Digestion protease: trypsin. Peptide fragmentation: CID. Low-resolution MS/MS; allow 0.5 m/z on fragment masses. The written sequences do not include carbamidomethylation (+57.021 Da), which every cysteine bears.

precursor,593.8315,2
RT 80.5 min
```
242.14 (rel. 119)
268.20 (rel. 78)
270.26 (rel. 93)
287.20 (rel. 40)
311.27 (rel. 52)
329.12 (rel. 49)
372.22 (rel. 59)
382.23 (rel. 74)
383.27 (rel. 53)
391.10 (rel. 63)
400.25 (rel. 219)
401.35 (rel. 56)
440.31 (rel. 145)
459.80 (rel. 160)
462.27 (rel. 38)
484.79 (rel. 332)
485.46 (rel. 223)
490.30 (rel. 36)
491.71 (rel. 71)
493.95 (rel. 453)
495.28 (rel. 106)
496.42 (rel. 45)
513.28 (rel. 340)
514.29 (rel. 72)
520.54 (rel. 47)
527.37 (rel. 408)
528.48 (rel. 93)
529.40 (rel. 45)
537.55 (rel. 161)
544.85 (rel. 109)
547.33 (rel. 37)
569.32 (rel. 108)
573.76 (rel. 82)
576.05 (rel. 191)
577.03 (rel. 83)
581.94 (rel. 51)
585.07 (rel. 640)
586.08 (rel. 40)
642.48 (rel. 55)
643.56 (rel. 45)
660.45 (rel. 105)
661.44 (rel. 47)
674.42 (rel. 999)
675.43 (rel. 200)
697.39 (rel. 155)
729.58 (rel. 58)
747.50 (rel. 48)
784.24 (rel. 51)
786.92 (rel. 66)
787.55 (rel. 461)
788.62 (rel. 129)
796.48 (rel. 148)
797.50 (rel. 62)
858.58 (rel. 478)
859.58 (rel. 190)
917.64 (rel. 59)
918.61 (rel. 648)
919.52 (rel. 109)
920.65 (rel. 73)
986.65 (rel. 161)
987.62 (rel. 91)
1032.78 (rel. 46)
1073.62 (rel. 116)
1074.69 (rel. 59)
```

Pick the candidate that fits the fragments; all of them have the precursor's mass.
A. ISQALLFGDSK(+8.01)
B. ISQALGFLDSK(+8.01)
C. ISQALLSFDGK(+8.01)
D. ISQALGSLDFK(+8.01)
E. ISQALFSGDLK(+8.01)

E

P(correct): 0.99
Annotation:
ion	m/z
y2	268.20
y4	440.31
y5	527.37
y6	674.42
y7	787.55
y8	858.58
y9	986.65
y9++	493.95
y10	1073.62
y10++	537.55
b4	400.25
b5	513.28
b6	660.45
b7	747.50
b9	919.52
y9-H2O++	484.79
b3-H2O	311.27
b4-H2O	382.23
b5-H2O	495.28
b6-H2O	642.48
b7-H2O	729.58
a4	372.22
prec-H2O++	585.07
b4 isotope	401.35
b5 isotope	514.29
y5 isotope	528.48
b6 isotope	661.44
y6 isotope	675.43
y7 isotope	788.62
y8 isotope	859.58
b9 isotope	920.65
y9 isotope	987.62
y10 isotope	1074.69